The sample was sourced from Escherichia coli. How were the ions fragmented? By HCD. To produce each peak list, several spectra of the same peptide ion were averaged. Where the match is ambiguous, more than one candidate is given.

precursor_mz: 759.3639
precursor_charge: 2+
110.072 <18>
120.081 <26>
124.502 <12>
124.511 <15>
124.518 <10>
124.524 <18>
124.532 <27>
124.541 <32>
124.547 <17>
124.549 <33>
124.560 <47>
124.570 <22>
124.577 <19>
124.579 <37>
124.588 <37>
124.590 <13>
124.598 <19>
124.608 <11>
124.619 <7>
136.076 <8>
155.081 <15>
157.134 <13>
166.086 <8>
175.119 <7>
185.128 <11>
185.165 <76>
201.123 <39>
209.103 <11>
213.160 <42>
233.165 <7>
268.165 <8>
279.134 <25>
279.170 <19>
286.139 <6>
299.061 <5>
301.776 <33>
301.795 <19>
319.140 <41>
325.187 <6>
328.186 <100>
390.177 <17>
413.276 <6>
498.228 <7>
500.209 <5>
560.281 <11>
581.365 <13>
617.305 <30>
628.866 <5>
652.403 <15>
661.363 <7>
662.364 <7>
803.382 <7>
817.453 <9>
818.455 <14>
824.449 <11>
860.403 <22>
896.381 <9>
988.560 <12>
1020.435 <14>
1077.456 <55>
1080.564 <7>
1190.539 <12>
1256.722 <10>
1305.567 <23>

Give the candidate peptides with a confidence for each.
VLDIGC[Carbamidomethyl]GWGGLAHY - high

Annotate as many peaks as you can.
110.07: imm(H) | 136.08: imm(Y) | 185.17: a2 | 213.16: b2 | 286.14: internal DIG | 319.14: y2 | 328.19: b3 | 390.18: y3 | 560.28: y5 | 617.31: y6 | 803.38: y7 | 860.40: y8 | 1020.44: y9 | 1077.46: y10 | 1190.54: y11 | 1305.57: y12